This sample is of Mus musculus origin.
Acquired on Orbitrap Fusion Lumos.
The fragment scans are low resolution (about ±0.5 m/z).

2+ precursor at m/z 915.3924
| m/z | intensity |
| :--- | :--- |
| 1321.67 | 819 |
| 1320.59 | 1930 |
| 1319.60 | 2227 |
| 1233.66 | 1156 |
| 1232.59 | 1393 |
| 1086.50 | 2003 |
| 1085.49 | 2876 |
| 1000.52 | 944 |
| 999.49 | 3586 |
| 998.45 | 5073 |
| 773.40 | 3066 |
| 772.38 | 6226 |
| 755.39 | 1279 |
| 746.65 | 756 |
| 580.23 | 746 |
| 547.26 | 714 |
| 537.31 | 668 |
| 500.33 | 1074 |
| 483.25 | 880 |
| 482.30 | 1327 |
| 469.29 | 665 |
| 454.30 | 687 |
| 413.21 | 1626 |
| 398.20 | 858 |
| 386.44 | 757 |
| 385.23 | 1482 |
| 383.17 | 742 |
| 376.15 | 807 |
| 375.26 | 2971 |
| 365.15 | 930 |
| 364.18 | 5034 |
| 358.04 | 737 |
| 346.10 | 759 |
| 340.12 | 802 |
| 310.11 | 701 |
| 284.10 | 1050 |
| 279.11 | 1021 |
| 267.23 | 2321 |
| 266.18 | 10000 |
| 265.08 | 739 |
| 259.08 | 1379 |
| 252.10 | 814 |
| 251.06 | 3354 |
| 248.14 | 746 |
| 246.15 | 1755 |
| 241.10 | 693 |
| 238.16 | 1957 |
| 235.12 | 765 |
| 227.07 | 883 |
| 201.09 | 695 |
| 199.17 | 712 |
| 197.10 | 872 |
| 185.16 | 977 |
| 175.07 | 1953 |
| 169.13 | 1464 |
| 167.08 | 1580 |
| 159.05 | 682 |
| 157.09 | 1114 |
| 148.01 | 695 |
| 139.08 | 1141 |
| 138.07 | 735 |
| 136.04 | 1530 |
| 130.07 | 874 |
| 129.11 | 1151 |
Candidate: S(ph)PVFSFSPEPGAGDEAR 0.99
Mods: phosphorylation on S1 | Elemental formula: C77H113N20O30P
Peaks accounted for:
b3-H3PO4: 266.18
y8: 772.38
y10: 998.45
b3: 364.18
y10 isotope: 999.49
y8 isotope: 773.40
y3: 375.26
y11: 1085.49
y13: 1319.60
y11 isotope: 1086.50
y1: 175.07
y13 isotope: 1320.59
y2: 246.15
b4-H3PO4: 413.21
b2-H3PO4: 167.08
y12: 1232.59
y8-NH3: 755.39
y12 isotope: 1233.66
y1-H2O: 157.09
b5-H3PO4: 500.33
b3 isotope: 365.15
y3 isotope: 376.15
b3-H2O: 346.10
b2-NH3: 248.14
b5-H2O: 580.23
b2: 265.08
y3-NH3: 358.04
y5: 547.26